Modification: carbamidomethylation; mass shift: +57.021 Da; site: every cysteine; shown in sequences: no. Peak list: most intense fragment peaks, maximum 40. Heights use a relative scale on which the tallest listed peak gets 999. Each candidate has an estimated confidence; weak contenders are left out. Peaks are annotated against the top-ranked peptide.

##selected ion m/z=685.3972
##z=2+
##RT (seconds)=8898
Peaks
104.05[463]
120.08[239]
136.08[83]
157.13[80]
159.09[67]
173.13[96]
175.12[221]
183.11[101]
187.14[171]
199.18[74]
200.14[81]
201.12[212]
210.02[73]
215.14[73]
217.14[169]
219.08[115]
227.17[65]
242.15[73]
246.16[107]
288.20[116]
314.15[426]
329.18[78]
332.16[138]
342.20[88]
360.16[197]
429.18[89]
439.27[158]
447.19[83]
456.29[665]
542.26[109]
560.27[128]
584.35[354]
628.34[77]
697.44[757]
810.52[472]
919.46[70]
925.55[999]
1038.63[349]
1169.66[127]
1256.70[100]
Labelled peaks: 175.12: y1, 288.20: y2, 456.29: y4, 584.35: y5, 697.44: y6, 810.52: y7, 925.55: y8, 1038.63: y9, 1256.70: y11, 201.12: b2, 332.16: b3, 560.27: b5, 439.27: y4-NH3, 183.11: b2-H2O, 314.15: b3-H2O, 542.26: b5-H2O, 173.13: a2, 199.18: int IL-CO, 219.08: int SM, 227.17: int IL, 242.15: int LQ, 342.20: int LDI, 360.16: int MLD, 447.19: int SMLD, 104.05: M immonium
Peptide call: LSMLDILQPAIR
ID confidence: high
Molecular formula: C61H108N16O17S
Share of listed intensity explained: 81%
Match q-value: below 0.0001
From protein: Gamma-glutamyltransferase (DPMN_035729, A0A9D4M7U8)
Residues: 137-148
Observed mass: 1368.780 Da
Residues the ladder does not order: P9-A10

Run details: The sample was sourced from Dreissena rostriformis bugensis. Sample conditions: material: digestive gland. Proteins were proteolysed with trypsin. For these measurements the instrument was Q Exactive HF-X.